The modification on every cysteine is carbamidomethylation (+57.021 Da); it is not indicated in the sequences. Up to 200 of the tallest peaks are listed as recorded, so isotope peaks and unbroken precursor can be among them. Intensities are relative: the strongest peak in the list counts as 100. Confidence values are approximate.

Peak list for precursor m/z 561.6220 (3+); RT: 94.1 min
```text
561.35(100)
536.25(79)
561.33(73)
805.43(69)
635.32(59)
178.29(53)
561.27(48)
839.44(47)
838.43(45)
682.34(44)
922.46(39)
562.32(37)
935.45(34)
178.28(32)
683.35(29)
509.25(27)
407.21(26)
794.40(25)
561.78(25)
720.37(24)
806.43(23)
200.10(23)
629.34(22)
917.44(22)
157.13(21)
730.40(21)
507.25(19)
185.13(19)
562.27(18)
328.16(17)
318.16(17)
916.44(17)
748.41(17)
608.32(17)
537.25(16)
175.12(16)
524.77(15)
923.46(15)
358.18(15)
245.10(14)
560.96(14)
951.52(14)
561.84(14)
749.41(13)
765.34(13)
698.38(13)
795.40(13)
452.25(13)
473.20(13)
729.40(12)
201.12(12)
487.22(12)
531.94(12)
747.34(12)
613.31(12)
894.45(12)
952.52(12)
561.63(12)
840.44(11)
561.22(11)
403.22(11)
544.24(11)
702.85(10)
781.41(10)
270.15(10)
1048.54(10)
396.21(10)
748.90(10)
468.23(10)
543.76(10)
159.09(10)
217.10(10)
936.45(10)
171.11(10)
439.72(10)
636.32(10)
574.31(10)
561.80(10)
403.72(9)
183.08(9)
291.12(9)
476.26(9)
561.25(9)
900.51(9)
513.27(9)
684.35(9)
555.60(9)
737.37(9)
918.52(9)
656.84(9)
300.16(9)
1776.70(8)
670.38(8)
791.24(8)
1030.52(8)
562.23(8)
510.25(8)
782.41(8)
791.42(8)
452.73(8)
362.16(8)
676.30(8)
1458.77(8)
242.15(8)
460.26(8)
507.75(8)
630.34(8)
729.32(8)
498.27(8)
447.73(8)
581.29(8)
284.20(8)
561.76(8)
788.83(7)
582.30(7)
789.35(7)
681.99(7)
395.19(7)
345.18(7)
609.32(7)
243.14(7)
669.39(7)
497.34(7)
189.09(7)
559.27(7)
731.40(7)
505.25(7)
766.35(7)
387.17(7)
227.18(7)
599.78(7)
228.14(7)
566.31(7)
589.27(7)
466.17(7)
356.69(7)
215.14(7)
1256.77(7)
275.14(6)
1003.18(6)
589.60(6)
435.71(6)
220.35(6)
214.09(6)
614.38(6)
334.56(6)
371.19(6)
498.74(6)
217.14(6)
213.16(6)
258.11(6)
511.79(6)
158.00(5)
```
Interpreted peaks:
| m/z | ion |
|---|---|
| 536.25 | y4 |
| 805.43 | y7 |
| 635.32 | y5 |
| 935.45 | b10 |
| 407.21 | y3 |
| 806.43 | y7 isotope |
| 917.44 | b10-H2O |
| 730.40 | y6-H2O |
| 318.16 | y5^2+ |
| 748.41 | y6 |
| 537.25 | y4 isotope |
| 175.12 | y1 |
| 749.41 | y6 isotope |
| 765.34 | b8 |
| 747.34 | b8-H2O |
| 403.22 | y7^2+ |
| 270.15 | b3-H2O |
| 1048.54 | b11 |
| 936.45 | b10 isotope |
| 636.32 | y5 isotope |
| 403.72 | y7^2+ isotope |
| 900.51 | y8-H2O |
| 918.52 | y8 |
| 1030.52 | b11-H2O |
| 676.30 | b7-H2O |
| 242.15 | ALG internal |
| 284.20 | LGL internal |
| 189.09 | b2 |
| 731.40 | y6-H2O isotope |
| 766.35 | b8 isotope |
| 589.27 | b6-H2O |
Candidate peptides:
- TSVN[+0.9840]GFSALGLVEMTR - fairly confident, 95%
Formula: C72H119N19O25S; Calculated monoisotopic mass: 1681.8345 Da; Mass error: +5.7 ppm; Matched intensity: 25%; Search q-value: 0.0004; Protein: Ribonuclease G (rng, P0A9J2); Residues: 375-390; Precursor neutral mass: 1681.844 Da

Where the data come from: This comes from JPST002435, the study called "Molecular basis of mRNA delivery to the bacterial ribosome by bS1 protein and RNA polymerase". Species of origin: Escherichia coli. Sample details: fraction: peptide SEC fraction 10. Digestion protease: trypsin. Peptides were fragmented with HCD and the spectra were recorded on Orbitrap Fusion Lumos.